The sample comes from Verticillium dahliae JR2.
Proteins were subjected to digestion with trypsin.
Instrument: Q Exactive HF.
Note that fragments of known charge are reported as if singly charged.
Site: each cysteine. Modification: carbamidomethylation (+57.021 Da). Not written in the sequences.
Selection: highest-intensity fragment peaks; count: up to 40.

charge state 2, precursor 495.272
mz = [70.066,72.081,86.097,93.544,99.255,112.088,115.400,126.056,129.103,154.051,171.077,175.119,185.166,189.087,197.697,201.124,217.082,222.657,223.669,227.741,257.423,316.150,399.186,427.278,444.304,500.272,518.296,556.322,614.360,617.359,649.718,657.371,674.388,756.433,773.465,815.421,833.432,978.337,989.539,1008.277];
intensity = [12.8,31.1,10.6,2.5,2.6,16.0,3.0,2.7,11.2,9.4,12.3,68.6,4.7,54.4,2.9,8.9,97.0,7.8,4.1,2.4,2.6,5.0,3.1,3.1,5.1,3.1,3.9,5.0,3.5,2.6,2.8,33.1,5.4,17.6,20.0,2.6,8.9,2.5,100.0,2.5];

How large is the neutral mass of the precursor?
988.529 Da; that is (m/z − 1.00728) times 2.

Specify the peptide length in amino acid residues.
Residue count: 8.

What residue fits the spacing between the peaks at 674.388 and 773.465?
Subtraction gives 99.077, which matches the residue mass of valine (V) (99.068).

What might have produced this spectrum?
SEVTELRR
Conf.: 98%

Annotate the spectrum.
175.119  y1
444.304  y3
674.388  y5
773.465  y6
217.082  b2
316.150  b3
815.421  b7
427.278  y3-NH3
556.322  y4-NH3
657.371  y5-NH3
756.433  y6-NH3
399.186  b4-H2O
189.087  a2
989.539  precursor
201.124  internal-VT
72.081  imm(V)
86.097  imm(L/I)
112.088  imm(R-NH3)

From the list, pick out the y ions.
y1, y3, y5 and y6.

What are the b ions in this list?
b2, b3 and b7.

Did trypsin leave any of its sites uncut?
1: after R7.